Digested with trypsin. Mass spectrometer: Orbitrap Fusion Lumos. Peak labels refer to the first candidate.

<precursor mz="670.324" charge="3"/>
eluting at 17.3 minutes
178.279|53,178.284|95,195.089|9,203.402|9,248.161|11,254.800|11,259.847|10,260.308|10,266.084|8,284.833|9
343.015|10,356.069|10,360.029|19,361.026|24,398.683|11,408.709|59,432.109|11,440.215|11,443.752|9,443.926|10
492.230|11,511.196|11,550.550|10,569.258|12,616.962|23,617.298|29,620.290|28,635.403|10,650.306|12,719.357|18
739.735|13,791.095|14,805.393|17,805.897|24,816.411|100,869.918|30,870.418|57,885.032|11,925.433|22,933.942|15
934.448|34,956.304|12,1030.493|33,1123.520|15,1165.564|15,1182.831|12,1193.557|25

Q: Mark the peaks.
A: {"248.161": "y2", "492.230": "y4", "620.290": "y5", "719.357": "y6", "816.411": "y7", "408.709": "y7(2+)", "1123.520": "y10", "805.393": "y14(2+)", "869.918": "y15(2+)", "933.942": "y16(2+)", "1030.493": "b10", "1193.557": "b11", "617.298": "y11-18(2+)", "925.433": "y16-17(2+)", "1165.564": "a11", "440.215": "int(PVQD)", "569.258": "int(PVQDE)", "805.897": "y14(2+)+i", "870.418": "y15(2+)+i"}

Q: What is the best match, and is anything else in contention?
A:
#1 AAQETRTQSGYPVQDETK, 0.99

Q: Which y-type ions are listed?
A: y2, y4, y5, y6, y7, y10, y14, y15 and y16.

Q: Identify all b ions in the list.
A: b10 and b11.

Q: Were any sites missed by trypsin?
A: 1 missed, following R6.